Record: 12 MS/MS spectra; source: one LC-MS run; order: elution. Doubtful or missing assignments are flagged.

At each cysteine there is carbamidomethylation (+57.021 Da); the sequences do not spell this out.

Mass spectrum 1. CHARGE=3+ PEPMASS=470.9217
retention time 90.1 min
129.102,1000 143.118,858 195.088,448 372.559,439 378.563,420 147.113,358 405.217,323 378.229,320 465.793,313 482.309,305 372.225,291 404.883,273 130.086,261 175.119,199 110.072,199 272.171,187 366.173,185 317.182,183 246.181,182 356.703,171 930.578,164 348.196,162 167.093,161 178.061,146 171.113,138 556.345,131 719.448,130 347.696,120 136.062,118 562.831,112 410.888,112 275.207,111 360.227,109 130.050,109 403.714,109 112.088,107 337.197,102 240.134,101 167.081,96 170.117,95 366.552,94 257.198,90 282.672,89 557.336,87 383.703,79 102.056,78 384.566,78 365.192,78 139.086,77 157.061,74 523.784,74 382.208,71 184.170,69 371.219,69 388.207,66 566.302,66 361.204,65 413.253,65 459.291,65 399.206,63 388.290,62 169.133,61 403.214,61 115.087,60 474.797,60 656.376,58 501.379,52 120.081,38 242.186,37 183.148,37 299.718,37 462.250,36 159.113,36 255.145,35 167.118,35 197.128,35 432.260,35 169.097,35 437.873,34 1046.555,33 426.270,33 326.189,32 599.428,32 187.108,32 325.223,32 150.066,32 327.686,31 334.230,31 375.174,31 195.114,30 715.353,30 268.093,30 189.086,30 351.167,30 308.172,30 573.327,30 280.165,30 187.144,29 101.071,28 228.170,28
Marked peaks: 147.113 -> y1; 275.207 -> y2; 388.290 -> y3; 501.379 -> y4; 299.718 -> y5^2; 1046.555 -> y9; 523.784 -> y9^2; 171.113 -> b2; 365.192 -> b4; 462.250 -> b5; 129.102 -> y1-H2O; 130.086 -> y1-NH3; 257.198 -> y2-H2O; 334.230 -> y6-H3PO4^2; 426.270 -> y8-H3PO4^2; 474.797 -> y9-H3PO4^2; 715.353 -> b8-H3PO4; 143.118 -> a2; 337.197 -> a4; 110.072 -> imm H
Peptide matches:
  GLGHPPSS[+79.9663]PLLKK - highly likely
  GLGHPPS[+79.9663]SPLLKK - less likely
These differ only in where the modification sits.
Chemical formula: C61H104N17O19P | Intensity explained: 30% | Species: Homo sapiens | Order taken from the database: G1-L2, G3-H4, P6-S8

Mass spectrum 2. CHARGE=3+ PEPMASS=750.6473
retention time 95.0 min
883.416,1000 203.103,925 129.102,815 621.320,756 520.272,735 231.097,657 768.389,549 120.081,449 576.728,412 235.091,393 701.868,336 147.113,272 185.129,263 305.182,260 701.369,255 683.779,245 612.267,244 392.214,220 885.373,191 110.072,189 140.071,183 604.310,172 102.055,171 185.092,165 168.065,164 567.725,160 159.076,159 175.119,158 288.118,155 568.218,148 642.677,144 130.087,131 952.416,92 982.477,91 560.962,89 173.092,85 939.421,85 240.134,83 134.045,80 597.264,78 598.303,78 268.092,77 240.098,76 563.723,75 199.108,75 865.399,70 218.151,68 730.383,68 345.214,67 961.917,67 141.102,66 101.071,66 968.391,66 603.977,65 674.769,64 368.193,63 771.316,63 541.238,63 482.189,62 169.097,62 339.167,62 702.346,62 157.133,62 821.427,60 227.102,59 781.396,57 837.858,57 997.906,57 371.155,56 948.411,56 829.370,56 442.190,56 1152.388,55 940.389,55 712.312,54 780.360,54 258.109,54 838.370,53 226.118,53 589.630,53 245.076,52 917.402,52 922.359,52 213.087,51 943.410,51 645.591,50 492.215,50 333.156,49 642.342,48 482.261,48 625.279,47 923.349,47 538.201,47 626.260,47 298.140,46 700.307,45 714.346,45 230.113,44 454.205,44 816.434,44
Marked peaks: 147.113 -> y1; 218.151 -> y2; 305.182 -> y3; 392.214 -> y4; 520.272 -> y6; 621.320 -> y7; 768.389 -> y8; 883.416 -> y9; 982.477 -> y10; 231.097 -> b2; 288.118 -> b3; 597.264 -> b6; 885.373 -> b9; 129.102 -> y1-H2O; 130.087 -> y1-NH3; 865.399 -> y9-H2O; 674.769 -> y13-NH3^2; 213.087 -> b2-H2O; 371.155 -> b4-H2O; 442.190 -> b5-H2O; 203.103 -> a2; 159.076 -> int GT; 173.092 -> int TA; 230.113 -> int GTA; 102.055 -> imm E; 110.072 -> imm H; 120.081 -> imm F
Peptide matches:
  TEGTAHSSNTS[+79.9663]DVDFTGASSAK - about even
  TEGTAHSSNT[+79.9663]SDVDFTGASSAK - less likely
These differ only in where the modification sits.
Species: Homo sapiens

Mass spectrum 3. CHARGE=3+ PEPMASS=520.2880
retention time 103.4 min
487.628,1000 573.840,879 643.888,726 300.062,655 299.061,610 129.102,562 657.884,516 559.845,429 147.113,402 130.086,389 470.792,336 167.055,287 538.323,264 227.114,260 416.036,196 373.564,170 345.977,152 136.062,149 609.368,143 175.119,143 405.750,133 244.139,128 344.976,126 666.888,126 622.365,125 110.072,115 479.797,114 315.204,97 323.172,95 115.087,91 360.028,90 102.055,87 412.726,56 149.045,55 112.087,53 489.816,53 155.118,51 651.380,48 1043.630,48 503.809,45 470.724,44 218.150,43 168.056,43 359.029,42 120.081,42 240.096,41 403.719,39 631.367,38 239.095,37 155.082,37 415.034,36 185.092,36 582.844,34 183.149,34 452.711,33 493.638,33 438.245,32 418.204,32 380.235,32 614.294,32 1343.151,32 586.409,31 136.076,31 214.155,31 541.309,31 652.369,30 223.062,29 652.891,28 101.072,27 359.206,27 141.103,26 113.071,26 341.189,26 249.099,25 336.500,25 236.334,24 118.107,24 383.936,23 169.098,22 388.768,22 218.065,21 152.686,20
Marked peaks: 147.113 -> y1; 218.150 -> y2; 315.204 -> y3; 244.139 -> b2; 341.189 -> b3; 541.309 -> b5; 405.750 -> b7^2; 503.809 -> b9^2; 129.102 -> y1-H2O; 130.086 -> y1-NH3; 651.380 -> y7-H3PO4; 609.368 -> y12-H3PO4^2; 227.114 -> b2-NH3; 538.323 -> b10-H3PO4^2; 573.840 -> b11-H3PO4^2; 622.365 -> b12-H3PO4^2; 657.884 -> b13-H3PO4^2; 487.628 -> prec-H3PO4^3; 112.087 -> imm R-NH3
Peptide matches:
  SRPSLLRPVS[+79.9663]APAK - almost certain
Chemical formula: C65H116N21O21P | Intensity explained: 45% | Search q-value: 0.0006 | Species: Homo sapiens | Order taken from the database: S1-R2, S4-L5, L6-R7, P8-V9, S10-A11

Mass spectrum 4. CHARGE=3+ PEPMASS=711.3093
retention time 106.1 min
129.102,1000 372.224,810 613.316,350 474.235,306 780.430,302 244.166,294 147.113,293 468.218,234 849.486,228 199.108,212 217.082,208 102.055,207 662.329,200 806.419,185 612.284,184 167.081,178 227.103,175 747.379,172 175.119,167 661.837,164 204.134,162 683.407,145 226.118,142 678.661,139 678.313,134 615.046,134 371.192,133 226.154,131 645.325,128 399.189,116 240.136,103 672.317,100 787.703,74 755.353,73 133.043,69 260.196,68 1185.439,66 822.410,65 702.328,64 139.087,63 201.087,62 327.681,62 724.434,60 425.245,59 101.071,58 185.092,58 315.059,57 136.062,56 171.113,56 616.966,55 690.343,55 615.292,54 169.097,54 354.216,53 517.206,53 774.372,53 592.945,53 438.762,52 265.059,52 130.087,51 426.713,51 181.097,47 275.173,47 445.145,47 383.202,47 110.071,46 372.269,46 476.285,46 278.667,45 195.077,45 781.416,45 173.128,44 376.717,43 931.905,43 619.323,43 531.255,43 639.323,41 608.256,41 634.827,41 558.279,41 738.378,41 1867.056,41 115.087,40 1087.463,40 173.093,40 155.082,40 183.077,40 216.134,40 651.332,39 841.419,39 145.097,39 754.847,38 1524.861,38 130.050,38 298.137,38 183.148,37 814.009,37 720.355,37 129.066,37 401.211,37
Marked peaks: 147.113 -> y1; 204.134 -> y2; 275.173 -> y3; 372.224 -> y4; 683.407 -> y7; 474.235 -> y9^2; 401.211 -> b8^2; 129.102 -> y1-H2O; 130.087 -> y1-NH3; 354.216 -> y4-H2O; 376.717 -> y8-H3PO4^2; 849.486 -> y9-H3PO4; 425.245 -> y9-H3PO4^2; 558.279 -> b6-H2O; 678.661 -> prec-H3PO4^3; 226.118 -> int PAG; 101.071 -> imm Q; 133.043 -> imm C(cam)
Peptide matches:
  KVSSSSPQS[+79.9663]GCPS[+79.9663]PTIPAGK - less likely
  KVSSSS[+79.9663]PQSGCPS[+79.9663]PTIPAGK - less likely
  KVSSS[+79.9663]SPQSGCPS[+79.9663]PTIPAGK - less likely
  KVSS[+79.9663]SSPQSGCPS[+79.9663]PTIPAGK - less likely
These differ only in where the modification sits.
Species: Homo sapiens

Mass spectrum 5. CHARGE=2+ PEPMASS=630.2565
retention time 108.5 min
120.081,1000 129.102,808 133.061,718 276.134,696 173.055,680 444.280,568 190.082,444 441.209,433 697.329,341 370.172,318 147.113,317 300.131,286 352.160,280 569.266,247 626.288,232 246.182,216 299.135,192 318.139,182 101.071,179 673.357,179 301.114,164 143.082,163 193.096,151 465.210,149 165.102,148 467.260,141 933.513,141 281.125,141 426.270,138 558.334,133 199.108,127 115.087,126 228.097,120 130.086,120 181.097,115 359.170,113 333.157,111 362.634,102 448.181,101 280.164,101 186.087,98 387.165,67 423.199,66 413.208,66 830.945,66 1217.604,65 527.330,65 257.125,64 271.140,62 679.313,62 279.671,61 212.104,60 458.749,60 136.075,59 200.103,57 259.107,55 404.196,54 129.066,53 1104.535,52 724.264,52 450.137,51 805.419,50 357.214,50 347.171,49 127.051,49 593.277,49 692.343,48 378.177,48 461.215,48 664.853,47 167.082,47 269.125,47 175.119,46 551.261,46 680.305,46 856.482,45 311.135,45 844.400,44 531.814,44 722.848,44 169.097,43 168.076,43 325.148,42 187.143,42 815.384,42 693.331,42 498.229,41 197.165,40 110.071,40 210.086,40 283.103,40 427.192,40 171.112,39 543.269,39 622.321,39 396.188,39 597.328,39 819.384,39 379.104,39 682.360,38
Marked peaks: 133.061 -> y1; 190.082 -> y2; 318.139 -> y3; 465.210 -> y4; 143.082 -> b2; 724.264 -> b8; 173.055 -> y2-NH3; 300.131 -> y3-H2O; 301.114 -> y3-NH3; 448.181 -> y4-NH3; 212.104 -> b3-H3PO4; 299.135 -> b4-H3PO4; 379.104 -> b4-H2O; 370.172 -> b5-H3PO4; 450.137 -> b5-H2O; 441.209 -> b6-H3PO4; 569.266 -> b7-H3PO4; 626.288 -> b8-H3PO4; 697.329 -> b9-H3PO4; 844.400 -> b10-H3PO4; 115.087 -> a2; 129.066 -> int GA; 186.087 -> int QG; 200.103 -> int AQ; 257.125 -> int AQG; 271.140 -> int AAQ; 276.134 -> int FQ; 333.157 -> int FQG; 347.171 -> int AFQ; 404.196 -> int QGAF; 101.071 -> imm Q; 120.081 -> imm F
Peptide matches:
  AAS[+79.9663]SAAQGAFQGN - about even
  AASS[+79.9663]AAQGAFQGN - about even
These differ only in where the modification sits.
Species: Homo sapiens

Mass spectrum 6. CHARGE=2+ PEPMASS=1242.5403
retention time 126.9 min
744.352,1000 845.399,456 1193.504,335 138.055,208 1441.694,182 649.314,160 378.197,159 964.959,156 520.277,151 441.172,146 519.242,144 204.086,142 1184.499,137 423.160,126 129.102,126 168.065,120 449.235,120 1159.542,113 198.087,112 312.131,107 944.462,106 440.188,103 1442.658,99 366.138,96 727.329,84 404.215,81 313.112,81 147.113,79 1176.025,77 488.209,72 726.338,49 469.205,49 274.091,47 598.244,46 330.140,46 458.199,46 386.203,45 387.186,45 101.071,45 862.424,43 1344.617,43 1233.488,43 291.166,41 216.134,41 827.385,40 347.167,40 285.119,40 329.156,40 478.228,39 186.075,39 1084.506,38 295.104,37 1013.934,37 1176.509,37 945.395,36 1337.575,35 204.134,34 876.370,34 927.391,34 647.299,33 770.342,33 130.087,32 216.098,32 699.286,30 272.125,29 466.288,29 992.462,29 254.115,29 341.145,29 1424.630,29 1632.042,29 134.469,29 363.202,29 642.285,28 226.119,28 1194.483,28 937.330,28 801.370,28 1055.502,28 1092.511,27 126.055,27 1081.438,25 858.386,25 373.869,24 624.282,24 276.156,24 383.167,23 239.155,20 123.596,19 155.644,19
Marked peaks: 147.113 -> y1; 276.156 -> y2; 404.215 -> y3; 519.242 -> y4; 647.299 -> y5; 744.352 -> y6; 845.399 -> y7; 944.462 -> y8; 1159.542 -> y10; 1441.694 -> y13; 1013.934 -> y18^2; 330.140 -> b4; 458.199 -> b5; 642.285 -> b7; 129.102 -> y1-H2O; 130.087 -> y1-NH3; 386.203 -> y3-H2O; 387.186 -> y3-NH3; 726.338 -> y6-H2O; 727.329 -> y6-NH3; 827.385 -> y7-H2O; 1055.502 -> y9-NH3; 964.959 -> y18-H3PO4^2; 312.131 -> b4-H2O; 313.112 -> b4-NH3; 440.188 -> b5-H2O; 441.172 -> b5-NH3; 624.282 -> b7-H2O; 945.395 -> b10-H3PO4; 101.071 -> a1; 198.087 -> int SQ-H2O; 216.098 -> int SQ; 226.119 -> int QP; 254.115 -> int PSS-H2O; 272.125 -> int PSS; 341.145 -> int PQD; 469.205 -> int PQDQ; 598.244 -> int PQDQE
Peptide matches:
  QGGSQPSSFS[+79.9663]PGQSQVTPQDQEK - highly likely
  QGGSQPSS[+79.9663]FSPGQSQVTPQDQEK - less likely
These differ only in where the modification sits.
Chemical formula: C99H155N30O43P | Intensity explained: 54% | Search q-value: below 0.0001 | Species: Homo sapiens | Order taken from the database: Q1-S4, P6-S7, S8-S10, P11-Q13, S14-Q15

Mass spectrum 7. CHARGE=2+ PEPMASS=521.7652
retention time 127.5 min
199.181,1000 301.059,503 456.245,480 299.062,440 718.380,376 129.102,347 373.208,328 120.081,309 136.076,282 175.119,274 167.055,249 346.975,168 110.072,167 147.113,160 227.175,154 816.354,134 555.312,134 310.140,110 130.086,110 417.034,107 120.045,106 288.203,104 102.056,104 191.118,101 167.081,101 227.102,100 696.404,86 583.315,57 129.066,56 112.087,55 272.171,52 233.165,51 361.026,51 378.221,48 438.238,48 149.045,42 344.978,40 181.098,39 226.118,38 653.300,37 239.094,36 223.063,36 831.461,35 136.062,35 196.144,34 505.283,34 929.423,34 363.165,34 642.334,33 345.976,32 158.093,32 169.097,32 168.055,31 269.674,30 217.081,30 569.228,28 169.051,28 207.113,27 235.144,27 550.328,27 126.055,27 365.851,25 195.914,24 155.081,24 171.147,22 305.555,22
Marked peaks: 147.113 -> y1; 373.208 -> y3; 816.354 -> y6; 227.175 -> b2; 129.102 -> y1-H2O; 130.086 -> y1-NH3; 456.245 -> y4-H3PO4; 555.312 -> y5-H3PO4; 718.380 -> y6-H3PO4; 831.461 -> y7-H3PO4; 199.181 -> a2; 227.102 -> int PE; 102.056 -> imm E; 136.076 -> imm Y
Peptide matches:
  LLYVT[+79.9663]PEK - highly likely
  LIYVT[+79.9663]PEK - less likely
Leucine and isoleucine cannot be told apart here.
Chemical formula: C46H76N9O16P | Intensity explained: 47% | Order taken from the database: Y3-T5, P6-E7

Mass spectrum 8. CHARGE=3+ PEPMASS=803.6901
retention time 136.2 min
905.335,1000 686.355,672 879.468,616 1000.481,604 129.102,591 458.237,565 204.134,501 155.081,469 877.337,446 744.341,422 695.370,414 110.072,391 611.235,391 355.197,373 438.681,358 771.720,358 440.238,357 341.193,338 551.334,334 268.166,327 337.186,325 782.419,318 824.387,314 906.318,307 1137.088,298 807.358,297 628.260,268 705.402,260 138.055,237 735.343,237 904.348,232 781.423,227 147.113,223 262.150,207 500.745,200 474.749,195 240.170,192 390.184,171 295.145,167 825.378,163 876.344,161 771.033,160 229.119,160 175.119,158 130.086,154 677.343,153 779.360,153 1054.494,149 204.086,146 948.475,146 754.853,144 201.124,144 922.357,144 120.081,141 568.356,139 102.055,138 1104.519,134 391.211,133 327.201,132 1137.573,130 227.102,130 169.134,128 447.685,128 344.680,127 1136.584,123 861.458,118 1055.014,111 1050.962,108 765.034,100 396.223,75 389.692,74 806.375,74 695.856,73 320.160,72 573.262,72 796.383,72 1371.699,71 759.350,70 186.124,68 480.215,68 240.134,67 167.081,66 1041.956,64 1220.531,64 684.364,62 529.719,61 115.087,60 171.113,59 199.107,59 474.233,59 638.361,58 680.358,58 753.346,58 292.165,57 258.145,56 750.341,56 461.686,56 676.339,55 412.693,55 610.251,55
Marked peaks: 147.113 -> y1; 204.134 -> y2; 341.193 -> y3; 551.334 -> y5; 638.361 -> y6; 782.419 -> y8; 879.468 -> y9; 440.238 -> y9^2; 1220.531 -> y12; 744.341 -> y15^2; 922.357 -> b8; 461.686 -> b8^2; 129.102 -> y1-H2O; 130.086 -> y1-NH3; 186.124 -> y2-H2O; 861.458 -> y9-H2O; 948.475 -> y10-H3PO4; 474.749 -> y10-H3PO4^2; 735.343 -> y15-H2O^2; 628.260 -> b6-H3PO4; 824.387 -> b8-H3PO4; 904.348 -> b8-H2O; 905.335 -> b8-NH3; 412.693 -> b8-H3PO4^2; 529.719 -> b10-H2O^2; 877.337 -> b17-H2O^2; 771.033 -> prec-H3PO4^3; 240.134 -> int GLS-H2O; 258.145 -> int GLS; 268.166 -> int PGL; 355.197 -> int PGLS; 110.072 -> imm H
Peptide matches:
  QGGRCS[+79.9663]PVPGLSSS[+79.9663]PSGSPLHGK - highly likely
Chemical formula: C93H155N31O38P2S | Intensity explained: 43% | Species: Homo sapiens | Order taken from the database: Q1-V8, P9-L11, S12-S14, S16-G17, P19-L20

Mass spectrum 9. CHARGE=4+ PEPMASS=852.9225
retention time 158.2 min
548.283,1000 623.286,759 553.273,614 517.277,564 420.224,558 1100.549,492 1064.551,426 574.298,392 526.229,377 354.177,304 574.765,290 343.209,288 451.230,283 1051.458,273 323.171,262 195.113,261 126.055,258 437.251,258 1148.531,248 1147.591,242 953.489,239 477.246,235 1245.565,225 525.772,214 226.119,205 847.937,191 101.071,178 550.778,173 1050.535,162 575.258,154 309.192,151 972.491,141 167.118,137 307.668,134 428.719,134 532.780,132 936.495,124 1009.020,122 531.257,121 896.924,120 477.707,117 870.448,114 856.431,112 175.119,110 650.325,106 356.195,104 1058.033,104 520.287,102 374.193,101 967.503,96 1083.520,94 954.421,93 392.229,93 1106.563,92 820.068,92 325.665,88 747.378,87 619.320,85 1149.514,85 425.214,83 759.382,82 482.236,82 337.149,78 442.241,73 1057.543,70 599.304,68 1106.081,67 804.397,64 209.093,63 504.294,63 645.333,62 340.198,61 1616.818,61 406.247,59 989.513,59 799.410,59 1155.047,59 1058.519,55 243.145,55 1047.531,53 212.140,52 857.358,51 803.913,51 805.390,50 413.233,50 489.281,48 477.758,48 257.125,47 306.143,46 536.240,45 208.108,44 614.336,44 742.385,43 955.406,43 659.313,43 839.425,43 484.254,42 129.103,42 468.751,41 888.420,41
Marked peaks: 175.119 -> y1; 343.209 -> y3; 857.358 -> y7; 477.707 -> y8^2; 1051.458 -> y9; 526.229 -> y9^2; 574.765 -> y10^2; 1245.565 -> y11; 623.286 -> y11^2; 896.924 -> y16^2; 425.214 -> b4; 553.273 -> b5; 650.325 -> b6; 747.378 -> b7; 972.491 -> b9; 1100.549 -> b10; 1616.818 -> b15; 759.382 -> y7-H3PO4; 856.431 -> y8-H3PO4; 428.719 -> y8-H3PO4^2; 953.489 -> y9-H3PO4; 477.246 -> y9-H3PO4^2; 1050.535 -> y10-H3PO4; 525.772 -> y10-H3PO4^2; 1147.591 -> y11-H3PO4; 574.298 -> y11-H3PO4^2; 799.410 -> y15-H3PO4^2; 847.937 -> y16-H3PO4^2; 1009.020 -> y19-H3PO4^2; 1057.543 -> y20-H3PO4^2; 536.240 -> b5-NH3; 1083.520 -> b10-NH3; 167.118 -> int PP-CO; 195.113 -> int PP; 226.119 -> int PQ; 257.125 -> int QQ; 323.171 -> int QPP; 354.177 -> int PQQ; 420.224 -> int QPPP; 451.230 -> int QQPP; 482.236 -> int PQQQ; 517.277 -> int PPPPQ; 548.283 -> int PPPQQ; 645.333 -> int PPPQQP; 101.071 -> imm Q
Peptide matches:
  APQQQPPPQQPPPPQPPPQQPPPPPSYS[+79.9663]PAR - more likely than not
  APQQQPPPQQPPPPQPPPQQPPPPPS[+79.9663]YSPAR - less likely
These differ only in where the modification sits.
Species: Homo sapiens

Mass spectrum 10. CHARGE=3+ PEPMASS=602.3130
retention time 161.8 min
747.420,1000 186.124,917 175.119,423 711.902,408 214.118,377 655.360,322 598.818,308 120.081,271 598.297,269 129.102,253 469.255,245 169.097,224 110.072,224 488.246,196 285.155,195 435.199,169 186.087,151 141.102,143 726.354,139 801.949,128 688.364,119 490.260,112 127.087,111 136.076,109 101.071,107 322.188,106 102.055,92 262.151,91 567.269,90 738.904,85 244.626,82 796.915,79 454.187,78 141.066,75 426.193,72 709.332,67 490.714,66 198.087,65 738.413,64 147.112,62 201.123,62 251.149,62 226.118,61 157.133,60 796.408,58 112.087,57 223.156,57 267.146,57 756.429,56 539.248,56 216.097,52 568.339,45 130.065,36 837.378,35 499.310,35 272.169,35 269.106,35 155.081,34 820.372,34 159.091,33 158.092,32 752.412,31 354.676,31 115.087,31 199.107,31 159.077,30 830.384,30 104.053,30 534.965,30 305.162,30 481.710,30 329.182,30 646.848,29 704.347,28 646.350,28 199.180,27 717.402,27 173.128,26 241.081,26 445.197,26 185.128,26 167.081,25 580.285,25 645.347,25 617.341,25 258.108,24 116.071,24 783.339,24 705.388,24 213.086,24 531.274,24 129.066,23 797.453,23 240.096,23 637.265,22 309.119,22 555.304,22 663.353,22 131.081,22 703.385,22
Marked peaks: 175.119 -> y1; 499.310 -> y4; 704.347 -> y11^2; 796.408 -> y13^2; 531.274 -> y13^3; 214.118 -> b2; 285.155 -> b3; 158.092 -> y1-NH3; 705.388 -> y6-H3PO4; 555.304 -> y9-H3PO4^2; 598.818 -> y10-H3PO4^2; 655.360 -> y11-H3PO4^2; 711.902 -> y12-H3PO4^2; 747.420 -> y13-H3PO4^2; 267.146 -> b3-H2O; 186.124 -> a2; 141.102 -> int PA-CO; 157.133 -> int AL-CO; 169.097 -> int PA; 173.128 -> int LS-CO; 185.128 -> int AL; 198.087 -> int SQ-H2O; 201.123 -> int LS; 216.097 -> int SQ; 329.182 -> int LSQ; 101.071 -> imm Q; 110.072 -> imm H; 112.087 -> imm R-NH3; 136.076 -> imm Y; 796.915 -> y13^2 isotope
Peptide matches:
  NVALLSQLYHS[+79.9663]PARR - highly likely
Chemical formula: C76H126N25O24P | Intensity explained: 54% | Species: Homo sapiens | Order taken from the database: N1-V2, L5-S11, P12-R14

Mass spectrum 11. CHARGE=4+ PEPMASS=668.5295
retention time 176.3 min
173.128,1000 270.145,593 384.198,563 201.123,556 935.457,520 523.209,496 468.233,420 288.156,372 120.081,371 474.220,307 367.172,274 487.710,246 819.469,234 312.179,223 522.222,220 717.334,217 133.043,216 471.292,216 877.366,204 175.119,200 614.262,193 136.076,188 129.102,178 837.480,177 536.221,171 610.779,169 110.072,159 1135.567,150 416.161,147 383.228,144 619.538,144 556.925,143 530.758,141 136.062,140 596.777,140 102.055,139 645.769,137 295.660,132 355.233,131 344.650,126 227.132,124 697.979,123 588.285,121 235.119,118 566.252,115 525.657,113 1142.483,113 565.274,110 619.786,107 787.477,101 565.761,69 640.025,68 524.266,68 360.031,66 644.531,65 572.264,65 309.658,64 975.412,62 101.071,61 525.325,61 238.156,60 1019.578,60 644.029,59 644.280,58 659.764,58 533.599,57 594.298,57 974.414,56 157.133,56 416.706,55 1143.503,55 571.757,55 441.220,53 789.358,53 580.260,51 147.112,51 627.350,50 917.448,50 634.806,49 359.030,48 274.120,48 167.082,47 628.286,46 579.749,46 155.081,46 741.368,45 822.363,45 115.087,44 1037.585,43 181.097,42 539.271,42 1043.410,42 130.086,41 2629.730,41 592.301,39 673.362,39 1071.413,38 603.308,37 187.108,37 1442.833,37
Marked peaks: 175.119 -> y1; 312.179 -> y2; 441.220 -> y3; 588.285 -> y4; 717.334 -> y5; 877.366 -> y6; 974.414 -> y7; 487.710 -> y7^2; 614.262 -> y14^3; 416.161 -> b7^2; 523.209 -> b9^2; 579.749 -> b10^2; 659.764 -> b11^2; 522.222 -> y8-H3PO4^2; 571.757 -> y9-H3PO4^2; 822.363 -> y13-H3PO4^2; 384.198 -> b4-H3PO4; 309.658 -> b6-H3PO4^2; 367.172 -> b7-H3PO4^2; 416.706 -> b8-H3PO4^2; 474.220 -> b9-H3PO4^2; 530.758 -> b10-H3PO4^2; 610.779 -> b11-H3PO4^2; 644.029 -> prec-H3PO4^4; 102.055 -> imm E; 110.072 -> imm H; 120.081 -> imm F; 133.043 -> imm C(cam); 572.264 -> y9-H3PO4^2 isotope; 644.280 -> prec-H3PO4^4 isotope; 644.531 -> prec-H3PO4^4 2nd isotope; 975.412 -> y7 isotope
Peptide matches:
  RSAS[+79.9663]PHDVDLCLVS[+79.9663]PCEFEHR - more likely than not
  RS[+79.9663]ASPHDVDLCLVS[+79.9663]PCEFEHR - less likely
These differ only in where the modification sits.
Species: Homo sapiens

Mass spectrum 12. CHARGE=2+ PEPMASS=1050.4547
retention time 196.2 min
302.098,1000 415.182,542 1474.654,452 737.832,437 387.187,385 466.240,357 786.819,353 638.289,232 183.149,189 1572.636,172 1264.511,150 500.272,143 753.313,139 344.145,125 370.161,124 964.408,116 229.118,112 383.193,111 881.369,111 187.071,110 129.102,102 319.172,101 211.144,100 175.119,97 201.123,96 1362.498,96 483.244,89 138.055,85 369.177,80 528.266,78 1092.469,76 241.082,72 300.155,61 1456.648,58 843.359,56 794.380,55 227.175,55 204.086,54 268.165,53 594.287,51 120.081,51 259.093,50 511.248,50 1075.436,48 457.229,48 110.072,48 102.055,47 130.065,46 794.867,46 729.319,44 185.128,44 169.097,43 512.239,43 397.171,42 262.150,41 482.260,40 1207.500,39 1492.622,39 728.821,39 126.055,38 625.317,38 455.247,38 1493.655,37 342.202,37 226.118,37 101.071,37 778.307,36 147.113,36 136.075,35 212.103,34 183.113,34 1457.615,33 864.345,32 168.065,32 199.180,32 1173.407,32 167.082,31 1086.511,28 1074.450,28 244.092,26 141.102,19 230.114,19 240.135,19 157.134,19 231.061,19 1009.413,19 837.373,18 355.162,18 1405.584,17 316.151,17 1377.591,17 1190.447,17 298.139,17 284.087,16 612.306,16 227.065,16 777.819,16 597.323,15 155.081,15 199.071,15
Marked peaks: 175.119 -> y1; 262.150 -> y2; 319.172 -> y3; 466.240 -> y4; 638.289 -> y6; 753.313 -> y7; 881.369 -> y8; 1190.447 -> y10; 1362.498 -> y12; 1572.636 -> y14; 786.819 -> y14^2; 843.359 -> y15^2; 187.071 -> b2; 302.098 -> b3; 415.182 -> b4; 528.266 -> b5; 625.317 -> b6; 864.345 -> y8-NH3; 964.408 -> y9-H3PO4; 1092.469 -> y10-H3PO4; 1207.500 -> y11-H3PO4; 1264.511 -> y12-H3PO4; 1377.591 -> y13-H3PO4; 1474.654 -> y14-H3PO4; 737.832 -> y14-H3PO4^2; 777.819 -> y14-H2O^2; 778.307 -> y14-NH3^2; 794.380 -> y15-H3PO4^2; 284.087 -> b3-H2O; 397.171 -> b4-H2O; 387.187 -> a4; 500.272 -> a5; 597.323 -> a6; 183.149 -> int LP-CO; 199.180 -> int LL-CO; 201.123 -> int DL-CO; 211.144 -> int LP; 227.175 -> int LL; 229.118 -> int DL; 231.061 -> int DD; 244.092 -> int DQ; 268.165 -> int PLG; 342.202 -> int DLL; 344.145 -> int DDL; 383.193 -> int PLGD; 457.229 -> int DDLL; 511.248 -> int PLGDQ; 101.071 -> imm Q; 120.081 -> imm F
Peptide matches:
  ADDLLPLGDQT[+79.9663]QDGDFGSR - almost certain
Chemical formula: C84H131N24O37P | Intensity explained: 76% | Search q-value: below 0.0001 | Species: Homo sapiens | Order taken from the database: A1-D2, G8-D9, Q10-T11, G14-D15

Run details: The origin of the sample is Homo sapiens. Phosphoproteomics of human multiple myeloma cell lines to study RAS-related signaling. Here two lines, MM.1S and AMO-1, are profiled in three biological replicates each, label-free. Experimental condition: health: multiple myeloma; strain: AMO-1; extract: phosphopeptide enrichment (Fe3+-IMAC). Proteolysis: trypsin. Recorded with HCD fragmentation (instrument: Q Exactive Plus).